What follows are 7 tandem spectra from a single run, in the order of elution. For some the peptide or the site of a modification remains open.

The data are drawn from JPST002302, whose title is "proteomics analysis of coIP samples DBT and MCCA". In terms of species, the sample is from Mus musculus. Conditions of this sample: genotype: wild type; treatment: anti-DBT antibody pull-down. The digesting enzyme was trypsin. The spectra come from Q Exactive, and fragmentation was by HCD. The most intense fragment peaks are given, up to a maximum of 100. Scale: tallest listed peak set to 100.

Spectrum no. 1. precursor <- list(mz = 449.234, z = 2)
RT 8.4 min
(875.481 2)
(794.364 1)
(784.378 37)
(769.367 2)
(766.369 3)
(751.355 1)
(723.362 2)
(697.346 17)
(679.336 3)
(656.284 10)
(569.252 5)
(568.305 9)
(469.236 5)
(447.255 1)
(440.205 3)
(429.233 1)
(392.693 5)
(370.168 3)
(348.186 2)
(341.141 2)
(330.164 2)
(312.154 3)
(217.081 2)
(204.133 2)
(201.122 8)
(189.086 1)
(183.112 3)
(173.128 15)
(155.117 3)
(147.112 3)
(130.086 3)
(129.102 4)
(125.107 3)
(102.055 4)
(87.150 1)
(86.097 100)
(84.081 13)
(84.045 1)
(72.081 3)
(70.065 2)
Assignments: none
Call: none found

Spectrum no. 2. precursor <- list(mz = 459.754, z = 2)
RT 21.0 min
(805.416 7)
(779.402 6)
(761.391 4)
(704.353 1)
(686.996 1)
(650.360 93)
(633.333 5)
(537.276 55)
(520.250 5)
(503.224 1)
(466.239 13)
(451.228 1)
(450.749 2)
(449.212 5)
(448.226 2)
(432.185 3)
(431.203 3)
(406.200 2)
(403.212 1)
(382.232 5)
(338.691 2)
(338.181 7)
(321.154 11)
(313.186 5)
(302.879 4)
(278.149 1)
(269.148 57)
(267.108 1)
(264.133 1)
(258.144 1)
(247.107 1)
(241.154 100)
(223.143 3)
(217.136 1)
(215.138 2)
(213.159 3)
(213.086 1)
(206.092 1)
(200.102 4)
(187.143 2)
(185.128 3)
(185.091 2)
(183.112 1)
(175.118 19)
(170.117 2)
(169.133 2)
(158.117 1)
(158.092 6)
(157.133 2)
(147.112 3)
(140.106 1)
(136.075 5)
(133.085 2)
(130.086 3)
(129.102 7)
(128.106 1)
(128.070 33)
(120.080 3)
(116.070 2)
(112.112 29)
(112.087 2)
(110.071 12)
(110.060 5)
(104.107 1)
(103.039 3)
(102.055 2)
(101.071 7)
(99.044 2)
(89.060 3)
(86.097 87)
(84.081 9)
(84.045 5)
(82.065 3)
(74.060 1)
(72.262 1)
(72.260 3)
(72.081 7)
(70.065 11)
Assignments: 175.118 -> y1 | 338.181 -> y2 | 466.239 -> y3 | 537.276 -> y4 | 650.360 -> y5 | 779.402 -> y6 | 140.106 -> b1 | 269.148 -> b2 | 382.232 -> b3 | 158.092 -> y1-NH3 | 321.154 -> y2-NH3 | 448.226 -> y3-H2O | 449.212 -> y3-NH3 | 520.250 -> y4-NH3 | 633.333 -> y5-NH3 | 761.391 -> y6-H2O | 112.112 -> a1 | 241.154 -> a2 | 450.749 -> prec-H2O++ | 157.133 -> int(LA-CO) | 185.128 -> int(LA) | 200.102 -> int(AQ) | 313.186 -> int(LAQ) | 84.045 -> imm(E-H2O) | 86.097 -> imm(L/I) | 101.071 -> imm(Q) | 102.055 -> imm(E) | 112.087 -> imm(R-NH3) | 136.075 -> imm(Y)
Call: [Delta:H(2)C(2)]-LELAQYR
Reliability: 85%

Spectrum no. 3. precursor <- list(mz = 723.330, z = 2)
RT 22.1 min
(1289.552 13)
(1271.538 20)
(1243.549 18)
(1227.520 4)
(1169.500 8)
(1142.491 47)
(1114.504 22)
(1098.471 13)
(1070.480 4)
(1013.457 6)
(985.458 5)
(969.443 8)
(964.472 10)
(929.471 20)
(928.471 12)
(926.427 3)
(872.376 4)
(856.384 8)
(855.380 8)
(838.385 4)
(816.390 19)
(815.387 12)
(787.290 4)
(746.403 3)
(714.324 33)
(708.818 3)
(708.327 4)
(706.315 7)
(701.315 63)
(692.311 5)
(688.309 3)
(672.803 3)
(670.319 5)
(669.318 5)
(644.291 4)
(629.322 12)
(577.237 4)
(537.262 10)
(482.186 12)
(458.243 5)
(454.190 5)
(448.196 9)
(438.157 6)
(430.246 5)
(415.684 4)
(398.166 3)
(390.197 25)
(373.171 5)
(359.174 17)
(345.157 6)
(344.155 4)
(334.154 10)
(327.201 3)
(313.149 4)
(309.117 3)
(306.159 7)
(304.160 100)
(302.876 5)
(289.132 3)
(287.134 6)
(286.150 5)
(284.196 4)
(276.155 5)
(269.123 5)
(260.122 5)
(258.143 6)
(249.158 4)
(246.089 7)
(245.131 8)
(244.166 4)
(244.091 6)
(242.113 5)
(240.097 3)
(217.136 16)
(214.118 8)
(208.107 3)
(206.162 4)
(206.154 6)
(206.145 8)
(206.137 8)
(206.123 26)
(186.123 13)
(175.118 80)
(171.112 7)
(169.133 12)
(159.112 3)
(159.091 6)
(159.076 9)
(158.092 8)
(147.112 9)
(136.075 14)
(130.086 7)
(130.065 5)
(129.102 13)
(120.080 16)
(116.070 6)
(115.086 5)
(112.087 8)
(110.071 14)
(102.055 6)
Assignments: 175.118 -> y1 | 304.160 -> y2 | 746.403 -> y6 | 964.472 -> y8 | 644.291 -> y11++ | 672.803 -> y12++ | 159.076 -> b2 | 260.122 -> b3 | 482.186 -> b5 | 787.290 -> b8 | 1013.457 -> b10 | 1142.491 -> b11 | 1271.538 -> b12 | 158.092 -> y1-NH3 | 286.150 -> y2-H2O | 287.134 -> y2-NH3 | 1098.471 -> y9-NH3 | 1169.500 -> y10-NH3 | 242.113 -> b3-H2O | 313.149 -> b4-H2O | 454.190 -> a5 | 985.458 -> a10 | 1114.504 -> a11 | 1243.549 -> a12 | 714.324 -> prec-H2O++ | 102.055 -> imm(E) | 112.087 -> imm(R-NH3)
Call: TGTAEMSSILEER plus a sodium ion in place of a proton (+21.982 Da), site not determined
Reliability: 90%

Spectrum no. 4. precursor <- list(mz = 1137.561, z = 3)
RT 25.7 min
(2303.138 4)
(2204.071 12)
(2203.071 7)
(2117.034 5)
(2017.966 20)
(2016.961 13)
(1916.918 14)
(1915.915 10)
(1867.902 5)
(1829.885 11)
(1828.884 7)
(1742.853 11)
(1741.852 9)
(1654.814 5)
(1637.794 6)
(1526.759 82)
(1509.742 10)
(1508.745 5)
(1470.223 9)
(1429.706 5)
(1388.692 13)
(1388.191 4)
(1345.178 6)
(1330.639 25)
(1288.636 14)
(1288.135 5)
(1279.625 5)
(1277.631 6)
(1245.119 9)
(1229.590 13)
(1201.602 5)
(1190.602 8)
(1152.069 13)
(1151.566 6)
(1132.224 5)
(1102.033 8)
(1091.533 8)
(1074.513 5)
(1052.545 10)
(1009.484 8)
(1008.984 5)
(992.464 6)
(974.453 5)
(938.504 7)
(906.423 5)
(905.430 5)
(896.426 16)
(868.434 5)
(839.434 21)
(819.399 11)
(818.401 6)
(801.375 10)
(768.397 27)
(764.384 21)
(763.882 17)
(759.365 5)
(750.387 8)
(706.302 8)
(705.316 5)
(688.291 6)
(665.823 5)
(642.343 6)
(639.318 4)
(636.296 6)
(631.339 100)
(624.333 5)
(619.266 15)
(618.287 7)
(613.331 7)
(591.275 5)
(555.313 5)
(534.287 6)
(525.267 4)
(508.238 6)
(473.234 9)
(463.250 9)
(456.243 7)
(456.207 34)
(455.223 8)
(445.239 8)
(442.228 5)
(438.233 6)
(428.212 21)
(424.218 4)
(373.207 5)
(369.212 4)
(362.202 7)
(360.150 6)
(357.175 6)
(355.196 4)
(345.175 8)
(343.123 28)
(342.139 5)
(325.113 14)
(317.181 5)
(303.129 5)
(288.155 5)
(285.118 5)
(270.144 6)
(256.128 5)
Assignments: 1741.852 -> y16 | 1828.884 -> y17 | 357.175 -> b3 | 428.212 -> b4 | 906.423 -> y17-NH3++ | 1742.853 -> y16 M+1 | 1829.885 -> y17 M+1
Call: DLQASLLSTGPNASNISDGQDNFTLAGPPPRTR
Reliability: 30%
Other contenders: [Carbamyl]-VLTEQVLLQANDGAGEFSTWVTYPKLC[Carbamidomethyl]DGR, probability 5%
The fragments do not clearly separate these candidates.

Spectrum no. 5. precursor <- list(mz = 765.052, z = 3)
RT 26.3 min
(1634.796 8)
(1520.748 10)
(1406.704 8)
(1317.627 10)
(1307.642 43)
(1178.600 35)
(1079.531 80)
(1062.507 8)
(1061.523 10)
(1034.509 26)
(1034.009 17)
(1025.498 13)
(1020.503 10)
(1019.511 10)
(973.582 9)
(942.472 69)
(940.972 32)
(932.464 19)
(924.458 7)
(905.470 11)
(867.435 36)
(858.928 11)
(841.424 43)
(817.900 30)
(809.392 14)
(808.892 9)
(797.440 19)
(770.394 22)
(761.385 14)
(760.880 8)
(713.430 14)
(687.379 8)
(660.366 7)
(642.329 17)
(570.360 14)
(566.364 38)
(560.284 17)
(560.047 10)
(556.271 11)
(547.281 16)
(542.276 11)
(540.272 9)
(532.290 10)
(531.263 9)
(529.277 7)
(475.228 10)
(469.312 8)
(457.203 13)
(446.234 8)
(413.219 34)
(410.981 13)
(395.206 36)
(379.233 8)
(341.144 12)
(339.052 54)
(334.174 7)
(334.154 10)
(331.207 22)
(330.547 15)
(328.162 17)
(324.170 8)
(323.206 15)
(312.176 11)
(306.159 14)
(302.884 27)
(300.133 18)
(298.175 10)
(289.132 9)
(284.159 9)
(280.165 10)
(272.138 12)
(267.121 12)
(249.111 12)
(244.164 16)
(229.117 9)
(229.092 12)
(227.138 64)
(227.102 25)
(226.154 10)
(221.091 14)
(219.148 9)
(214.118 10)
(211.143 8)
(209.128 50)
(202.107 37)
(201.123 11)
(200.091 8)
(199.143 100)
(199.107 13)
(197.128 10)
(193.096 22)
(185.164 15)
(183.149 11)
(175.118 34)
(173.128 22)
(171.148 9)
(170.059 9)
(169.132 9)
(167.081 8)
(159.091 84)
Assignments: 175.118 -> y1 | 312.176 -> y2 | 642.329 -> y5 | 770.394 -> y6 | 841.424 -> y7 | 942.472 -> y8 | 1079.531 -> y9 | 540.272 -> y9++ | 1178.600 -> y10 | 1307.642 -> y11 | 1406.704 -> y12 | 1520.748 -> y13 | 760.880 -> y13++ | 1634.796 -> y14 | 817.900 -> y14++ | 867.435 -> y15++ | 1034.009 -> y17++ | 227.138 -> b2 | 413.219 -> b3 | 560.284 -> b4 | 940.972 -> b16++ | 924.458 -> y8-H2O | 1061.523 -> y9-H2O | 1062.507 -> y9-NH3 | 531.263 -> y9-H2O++ | 808.892 -> y14-H2O++ | 809.392 -> y14-NH3++ | 858.928 -> y15-NH3++ | 1025.498 -> y17-NH3++ | 209.128 -> b2-H2O | 395.206 -> b3-H2O | 542.276 -> b4-H2O | 199.143 -> a2 | 532.290 -> a4 | 201.123 -> int(VE-CO) | 214.118 -> int(VN) | 229.092 -> int(NN) | 229.117 -> int(VE) | 306.159 -> int(WF-CO) | 328.162 -> int(VNN) | 334.154 -> int(WF) | 457.203 -> int(NNVE) | 475.228 -> int(FVNN) | 159.091 -> imm(W) | 761.385 -> y13++ M+1 | 1034.509 -> y17++ M+1
Call: [Delta:H(2)C(2)]-ISWFVNNVEVHTAQTQTHR
Reliability: 75%

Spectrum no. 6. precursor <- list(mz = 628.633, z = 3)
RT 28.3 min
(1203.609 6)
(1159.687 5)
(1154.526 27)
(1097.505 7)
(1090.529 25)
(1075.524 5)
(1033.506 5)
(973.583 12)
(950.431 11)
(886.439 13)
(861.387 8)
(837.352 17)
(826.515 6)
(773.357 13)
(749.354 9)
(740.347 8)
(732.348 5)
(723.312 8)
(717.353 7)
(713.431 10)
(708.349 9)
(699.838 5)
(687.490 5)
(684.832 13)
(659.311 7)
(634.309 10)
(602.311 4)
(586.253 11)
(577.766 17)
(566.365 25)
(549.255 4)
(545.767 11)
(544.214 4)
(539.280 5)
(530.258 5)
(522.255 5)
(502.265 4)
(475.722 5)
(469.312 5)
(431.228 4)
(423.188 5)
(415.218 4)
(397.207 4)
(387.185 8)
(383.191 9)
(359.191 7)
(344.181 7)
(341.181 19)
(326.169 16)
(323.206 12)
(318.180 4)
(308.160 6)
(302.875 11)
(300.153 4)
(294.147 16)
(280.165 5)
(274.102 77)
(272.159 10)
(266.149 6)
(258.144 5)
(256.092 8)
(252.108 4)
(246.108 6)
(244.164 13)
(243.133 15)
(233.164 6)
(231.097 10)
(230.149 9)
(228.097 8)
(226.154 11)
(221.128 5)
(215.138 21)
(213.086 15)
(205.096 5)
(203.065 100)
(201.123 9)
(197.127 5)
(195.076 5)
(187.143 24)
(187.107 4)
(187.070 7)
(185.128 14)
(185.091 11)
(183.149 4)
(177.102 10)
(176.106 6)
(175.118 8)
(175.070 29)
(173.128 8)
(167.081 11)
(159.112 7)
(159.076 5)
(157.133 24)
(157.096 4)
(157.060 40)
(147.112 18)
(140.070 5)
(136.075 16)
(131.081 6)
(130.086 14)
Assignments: 147.112 -> y1 | 294.147 -> y2 | 423.188 -> y3 | 586.253 -> y4 | 723.312 -> y5 | 837.352 -> y6 | 950.431 -> y7 | 475.722 -> y7++ | 1097.505 -> y8 | 549.255 -> y8++ | 1154.526 -> y9 | 577.766 -> y9++ | 634.309 -> y10++ | 684.832 -> y11++ | 749.354 -> y12++ | 203.065 -> b2 | 274.102 -> b3 | 387.185 -> b4 | 130.086 -> y1-NH3 | 230.149 -> y2-CH4SO | 522.255 -> y4-CH4SO | 659.311 -> y5-CH4SO | 773.357 -> y6-CH4SO | 886.439 -> y7-CH4SO | 1033.506 -> y8-CH4SO | 1090.529 -> y9-CH4SO | 545.767 -> y9-CH4SO++ | 1203.609 -> y10-CH4SO | 602.311 -> y10-CH4SO++ | 717.353 -> y12-CH4SO++ | 740.347 -> y12-H2O++ | 256.092 -> b3-H2O | 175.070 -> a2 | 246.108 -> a3 | 359.191 -> a4 | 272.159 -> int(TLG) | 300.153 -> int(DAL) | 318.180 -> int(LGF) | 326.169 -> int(LET-H2O) | 344.181 -> int(LET) | 415.218 -> int(ALET) | 544.214 -> int(NHYQ[Deamidated]) | 136.075 -> imm(Y)
Call: SDALETLGFLNHYQ[Deamidated]M[Oxidation]K
Reliability: 99%

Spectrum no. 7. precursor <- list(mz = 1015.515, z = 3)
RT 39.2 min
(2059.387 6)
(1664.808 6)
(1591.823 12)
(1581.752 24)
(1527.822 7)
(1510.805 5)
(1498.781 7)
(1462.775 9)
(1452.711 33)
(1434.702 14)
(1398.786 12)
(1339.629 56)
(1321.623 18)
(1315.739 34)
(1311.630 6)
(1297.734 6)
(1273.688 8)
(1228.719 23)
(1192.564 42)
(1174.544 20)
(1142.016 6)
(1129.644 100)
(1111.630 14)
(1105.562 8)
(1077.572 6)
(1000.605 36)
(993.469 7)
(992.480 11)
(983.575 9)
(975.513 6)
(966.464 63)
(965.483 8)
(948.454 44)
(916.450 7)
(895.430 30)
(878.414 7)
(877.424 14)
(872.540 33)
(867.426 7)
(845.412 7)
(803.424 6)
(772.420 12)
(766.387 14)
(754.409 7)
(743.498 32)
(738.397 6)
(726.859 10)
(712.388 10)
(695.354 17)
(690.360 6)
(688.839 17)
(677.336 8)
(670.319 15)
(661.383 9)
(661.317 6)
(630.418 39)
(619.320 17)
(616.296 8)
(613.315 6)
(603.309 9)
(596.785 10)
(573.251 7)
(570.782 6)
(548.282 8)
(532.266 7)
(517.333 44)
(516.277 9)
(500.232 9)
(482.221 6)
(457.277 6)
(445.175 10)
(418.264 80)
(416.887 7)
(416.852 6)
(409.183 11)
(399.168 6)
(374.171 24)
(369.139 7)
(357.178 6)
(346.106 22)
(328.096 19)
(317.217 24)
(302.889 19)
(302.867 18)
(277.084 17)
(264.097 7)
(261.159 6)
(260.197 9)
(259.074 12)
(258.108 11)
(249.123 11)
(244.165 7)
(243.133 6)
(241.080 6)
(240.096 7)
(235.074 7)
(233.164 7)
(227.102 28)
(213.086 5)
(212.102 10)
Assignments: 260.197 -> y2 | 317.217 -> y3 | 418.264 -> y4 | 517.333 -> y5 | 630.418 -> y6 | 743.498 -> y7 | 872.540 -> y8 | 1000.605 -> y9 | 1129.644 -> y10 | 1228.719 -> y11 | 1315.739 -> y12 | 1462.775 -> y13 | 1591.823 -> y14 | 695.354 -> b6 | 766.387 -> b7 | 895.430 -> b8 | 966.464 -> b9 | 532.266 -> b10++ | 1192.564 -> b11 | 596.785 -> b11++ | 1339.629 -> b12 | 670.319 -> b12++ | 1452.711 -> b13 | 726.859 -> b13++ | 1581.752 -> b14 | 983.575 -> y9-NH3 | 1111.630 -> y10-H2O | 1297.734 -> y12-H2O | 1398.786 -> y13-CH4SO | 1527.822 -> y14-CH4SO | 677.336 -> b6-H2O | 877.424 -> b8-H2O | 948.454 -> b9-H2O | 1174.544 -> b11-H2O | 1321.623 -> b12-H2O | 661.317 -> b12-H2O++ | 1434.702 -> b13-H2O | 1142.016 -> b20-H2O++ | 249.123 -> a2 | 738.397 -> a7 | 1311.630 -> a12 | 227.102 -> int(PE) | 233.164 -> int(FI-CO) | 235.074 -> int(M[Oxidation]S) | 240.096 -> int(EQ-H2O) | 243.133 -> int(IE) | 258.108 -> int(EQ) | 259.074 -> int(EM[Oxidation]-H2O) | 261.159 -> int(FI) | 277.084 -> int(EM[Oxidation]) | 357.178 -> int(VEQ) | 374.171 -> int(PEF) | 409.183 -> int(HAEA) | 500.232 -> int(EQEI) | 548.282 -> int(PIHAE) | 616.296 -> int(PEFIE) | 619.320 -> int(PIHAEA)
Call: Q[Deamidated]FAPIHAEAPEFIEM[Oxidation]SVEQEILVTGIK via the M+1 peak
Reliability: 90%